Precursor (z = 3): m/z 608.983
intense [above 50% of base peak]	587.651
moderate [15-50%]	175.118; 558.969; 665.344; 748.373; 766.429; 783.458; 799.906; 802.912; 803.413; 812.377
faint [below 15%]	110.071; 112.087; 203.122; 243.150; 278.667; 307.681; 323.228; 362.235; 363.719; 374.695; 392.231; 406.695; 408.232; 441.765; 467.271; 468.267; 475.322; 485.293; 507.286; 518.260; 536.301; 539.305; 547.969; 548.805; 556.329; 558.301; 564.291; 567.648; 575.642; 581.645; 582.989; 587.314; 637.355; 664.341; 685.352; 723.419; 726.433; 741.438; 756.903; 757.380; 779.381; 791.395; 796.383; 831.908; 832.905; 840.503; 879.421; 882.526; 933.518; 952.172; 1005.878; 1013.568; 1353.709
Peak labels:
175.118 → y1 +R
485.293 → y4 +PGR
243.150 → y4++
556.329 → y5 +A
278.667 → y5++
726.433 → y7 +GL
363.719 → y7++
783.458 → y8 +G
392.231 → y8++
882.526 → y9 +V
441.765 → y9++
1013.568 → y10 +M
507.286 → y10++
536.301 → b3 +(tmtpro)-SSG
665.344 → b4 +E
812.377 → b5 +M(ox)
468.267 → y4-NH3
539.305 → y5-NH3
766.429 → y8-NH3
748.373 → b5-CH4SO
879.421 → b6-CH4SO
587.651 → parent-CH4SO+++
112.087 → imm R-NH3
Best candidate: (tmtpro)-SSGEM(ox)MVGGLAPGRR
Confidence: 98%
Lower-ranked matches: none
Modifications: a TMTpro tag on the N-terminus and oxidation on M5; Molecular formula: C68[13C]7H130N22[15N]2O24S2; Calculated monoisotopic mass: 1823.9307 Da; Backbone bonds with an ion: 9 of 14; Taxon: Homo sapiens; Neutral mass: 1823.927 Da; Order not shown by the fragments: S1-G3, G9-L10, P12-R14

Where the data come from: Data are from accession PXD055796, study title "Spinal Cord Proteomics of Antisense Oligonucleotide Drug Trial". Origin (species): Homo sapiens. Urea lysis, LysC/trypsin digestion, HLB desalting, TMT labelling with a pooled internal standard per batch, high-pH reversed-phase offline fractionation, nano C18 180-min gradient, data-dependent HCD MS/MS on Orbitrap Astral. Conditions of this sample: run type: fraction series; material: spinal cord tissue; extract: high-pH reversed-phase peptide fraction; fraction: 87. Protein digestion was performed with trypsin. Instrument: Orbitrap Astral (fragmentation by HCD).